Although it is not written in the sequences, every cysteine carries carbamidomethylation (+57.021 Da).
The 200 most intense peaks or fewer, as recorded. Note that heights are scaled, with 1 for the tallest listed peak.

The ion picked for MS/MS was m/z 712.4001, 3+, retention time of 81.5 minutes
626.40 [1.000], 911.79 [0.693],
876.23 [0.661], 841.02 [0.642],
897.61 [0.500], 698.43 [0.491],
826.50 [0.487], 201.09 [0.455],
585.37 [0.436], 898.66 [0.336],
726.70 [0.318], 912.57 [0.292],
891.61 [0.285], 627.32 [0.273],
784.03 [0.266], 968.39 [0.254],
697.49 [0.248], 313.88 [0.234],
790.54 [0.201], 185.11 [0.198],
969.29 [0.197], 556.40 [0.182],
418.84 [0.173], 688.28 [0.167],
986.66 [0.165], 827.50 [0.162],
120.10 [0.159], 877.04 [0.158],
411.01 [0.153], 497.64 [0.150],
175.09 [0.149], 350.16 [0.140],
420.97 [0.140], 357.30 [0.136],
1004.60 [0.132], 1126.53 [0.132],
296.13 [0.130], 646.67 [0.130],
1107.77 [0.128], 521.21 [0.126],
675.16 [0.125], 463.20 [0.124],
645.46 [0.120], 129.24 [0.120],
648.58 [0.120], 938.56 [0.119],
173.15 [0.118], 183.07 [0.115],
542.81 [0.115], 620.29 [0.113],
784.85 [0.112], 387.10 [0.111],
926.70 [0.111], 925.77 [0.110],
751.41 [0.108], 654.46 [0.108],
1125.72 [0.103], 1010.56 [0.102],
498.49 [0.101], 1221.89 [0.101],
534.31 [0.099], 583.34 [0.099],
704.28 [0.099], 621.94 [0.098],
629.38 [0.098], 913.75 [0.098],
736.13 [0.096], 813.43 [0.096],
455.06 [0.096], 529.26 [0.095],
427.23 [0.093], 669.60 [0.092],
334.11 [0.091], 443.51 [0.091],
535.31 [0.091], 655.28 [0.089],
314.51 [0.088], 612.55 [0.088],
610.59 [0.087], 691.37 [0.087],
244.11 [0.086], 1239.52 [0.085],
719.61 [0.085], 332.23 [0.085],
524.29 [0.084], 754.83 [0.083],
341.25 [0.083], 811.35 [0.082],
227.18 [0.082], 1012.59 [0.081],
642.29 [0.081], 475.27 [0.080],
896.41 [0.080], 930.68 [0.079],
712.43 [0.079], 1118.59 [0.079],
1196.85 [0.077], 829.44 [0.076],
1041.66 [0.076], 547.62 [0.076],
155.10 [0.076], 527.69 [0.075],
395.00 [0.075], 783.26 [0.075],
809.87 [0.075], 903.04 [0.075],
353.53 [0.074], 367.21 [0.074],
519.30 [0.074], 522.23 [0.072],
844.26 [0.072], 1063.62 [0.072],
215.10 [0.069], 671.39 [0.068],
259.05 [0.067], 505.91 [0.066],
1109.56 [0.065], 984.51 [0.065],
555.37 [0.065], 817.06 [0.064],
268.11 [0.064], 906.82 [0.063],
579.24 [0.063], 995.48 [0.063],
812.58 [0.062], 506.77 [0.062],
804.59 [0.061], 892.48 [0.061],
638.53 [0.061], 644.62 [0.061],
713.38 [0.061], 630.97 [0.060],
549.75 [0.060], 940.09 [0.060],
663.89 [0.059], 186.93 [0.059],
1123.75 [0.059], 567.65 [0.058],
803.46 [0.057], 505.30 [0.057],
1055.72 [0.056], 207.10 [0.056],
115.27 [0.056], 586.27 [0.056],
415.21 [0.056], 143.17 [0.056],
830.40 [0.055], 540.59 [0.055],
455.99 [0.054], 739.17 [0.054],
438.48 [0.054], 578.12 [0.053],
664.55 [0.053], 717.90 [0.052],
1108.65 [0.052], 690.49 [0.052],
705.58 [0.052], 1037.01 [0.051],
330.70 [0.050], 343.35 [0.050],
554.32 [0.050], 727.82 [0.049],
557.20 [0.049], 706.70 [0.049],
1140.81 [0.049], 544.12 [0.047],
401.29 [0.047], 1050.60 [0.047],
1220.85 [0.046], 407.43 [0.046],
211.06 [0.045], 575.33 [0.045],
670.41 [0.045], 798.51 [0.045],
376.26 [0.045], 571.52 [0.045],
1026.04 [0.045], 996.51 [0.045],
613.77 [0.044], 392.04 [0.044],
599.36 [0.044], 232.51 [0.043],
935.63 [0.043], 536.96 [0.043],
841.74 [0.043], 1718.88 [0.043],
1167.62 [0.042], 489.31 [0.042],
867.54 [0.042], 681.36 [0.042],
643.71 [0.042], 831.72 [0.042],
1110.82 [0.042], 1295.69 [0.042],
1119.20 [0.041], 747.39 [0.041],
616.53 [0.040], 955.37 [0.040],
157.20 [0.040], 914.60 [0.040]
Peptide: EALAAIDRDGLLAEAPQLIR (almost certain)
PTMs: none; Monoisotopic mass: 2134.1746 Da; Explained intensity: 32%; Cleavages seen: 15 of 19; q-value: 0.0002; Neutral mass: 2134.178 Da
Fragment matches:
y1	175.09
y3	401.29
y4	529.26
y5	626.40
y5^2+	313.88
y6	697.49
y7	826.50
y8	897.61
y9	1010.56
y10	1123.75
y12	1295.69
y12^2+	648.58
y13^2+	726.70
y14^2+	784.03
y16^2+	876.23
y17^2+	911.79
y18^2+	968.39
b2	201.09
b8^2+	420.97
b10	1012.59
b11	1125.72
b2-18	183.07
b3-18	296.13
b4-18	367.21
a2	173.15
y5 iso1	627.32
y7 iso1	827.50
y8 iso1	898.66

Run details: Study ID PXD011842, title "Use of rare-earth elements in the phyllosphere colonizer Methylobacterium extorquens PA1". Source species: Methylorubrum extorquens PA1. Sample details: strain: PA1; material: bacterial cells. Proteins were cut into peptides with trypsin. The instrument was Orbitrap Fusion, and the fragmentation method was HCD. The fragment scans are low resolution (about ±0.5 m/z).